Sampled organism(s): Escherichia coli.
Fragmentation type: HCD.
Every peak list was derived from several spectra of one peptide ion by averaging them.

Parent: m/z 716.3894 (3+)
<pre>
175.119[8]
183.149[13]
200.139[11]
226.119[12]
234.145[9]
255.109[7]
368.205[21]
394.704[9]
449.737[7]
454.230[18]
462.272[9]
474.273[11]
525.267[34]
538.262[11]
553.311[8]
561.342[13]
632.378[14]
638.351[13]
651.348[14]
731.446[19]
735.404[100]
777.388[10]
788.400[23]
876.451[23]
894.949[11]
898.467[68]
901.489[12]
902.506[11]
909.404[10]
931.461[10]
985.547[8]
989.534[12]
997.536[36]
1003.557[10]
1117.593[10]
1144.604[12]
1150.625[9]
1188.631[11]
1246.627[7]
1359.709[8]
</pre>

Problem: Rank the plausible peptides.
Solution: GYKLVAVGNTFVYPIAGYSK
Assignment confidence: 99%

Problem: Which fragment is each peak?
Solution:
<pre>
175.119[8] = ?
183.149[13] = ?
200.139[11] = ?
226.119[12] = ?
234.145[9] = y2+
255.109[7] = ?
368.205[21] = y7++
394.704[9] = ?
449.737[7] = y8++
454.230[18] = y4+
462.272[9] = b4+
474.273[11] = ?
525.267[34] = y5+
538.262[11] = ?
553.311[8] = ?
561.342[13] = b5+
632.378[14] = b6+
638.351[13] = y6+
651.348[14] = ?
731.446[19] = b7+
735.404[100] = y7+
777.388[10] = ?
788.400[23] = ?
876.451[23] = ?
894.949[11] = ?
898.467[68] = y8+
901.489[12] = ?
902.506[11] = b9+
909.404[10] = ?
931.461[10] = ?
985.547[8] = b10-H2O+
989.534[12] = ?
997.536[36] = y9+
1003.557[10] = b10+
1117.593[10] = ?
1144.604[12] = y10+
1150.625[9] = b11+
1188.631[11] = ?
1246.627[7] = ?
1359.709[8] = ?
</pre>

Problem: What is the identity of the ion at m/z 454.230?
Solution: The ion observed at m/z 454.230 is y4+. It represents the last 4 residues (GYSK), charge 1+.

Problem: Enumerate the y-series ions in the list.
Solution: y2, y4, y5, y6, y7, y8, y9 and y10.

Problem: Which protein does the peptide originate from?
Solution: D-methionine-binding lipoprotein MetQ (metQ, P28635), residues 100 to 119.